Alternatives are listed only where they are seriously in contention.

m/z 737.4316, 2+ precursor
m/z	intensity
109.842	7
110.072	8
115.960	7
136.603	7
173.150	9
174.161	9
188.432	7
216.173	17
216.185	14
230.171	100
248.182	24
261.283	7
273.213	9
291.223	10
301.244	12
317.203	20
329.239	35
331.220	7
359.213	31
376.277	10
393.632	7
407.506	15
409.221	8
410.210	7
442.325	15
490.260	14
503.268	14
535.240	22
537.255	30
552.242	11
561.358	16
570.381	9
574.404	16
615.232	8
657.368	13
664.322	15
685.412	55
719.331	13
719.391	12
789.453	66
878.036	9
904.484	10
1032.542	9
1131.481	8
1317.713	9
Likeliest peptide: [TMT6plex]-VIQDPMGQK[TMT6plex], 0.99
Mods: a TMT 6/10/11-plex tag on the N-terminus and a TMT 6/10/11-plex tag on K9
Calculated mass: 1472.8427 Da
Intensity explained: 44%
Protein match: Filamin-A (FLNA, P21333)
Residues: 419-427
Precursor neutral mass: 1472.849 Da
Cleavage: one end was not made by the enzyme
Order not shown by the fragments: P5-M6, G7-Q8
Fragment matches: 230.171 (cleaved tag); 301.244 (a1); 329.239 (b1); 376.277 (y1); 442.325 (b2); 561.358 (y3); 570.381 (b3); 685.412 (b4); 789.453 (y5); 904.484 (y6); 1032.542 (y7)

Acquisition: Species sampled: Homo sapiens. Enzymatic digestion was performed using trypsin. Setup: Q Exactive HF, HCD.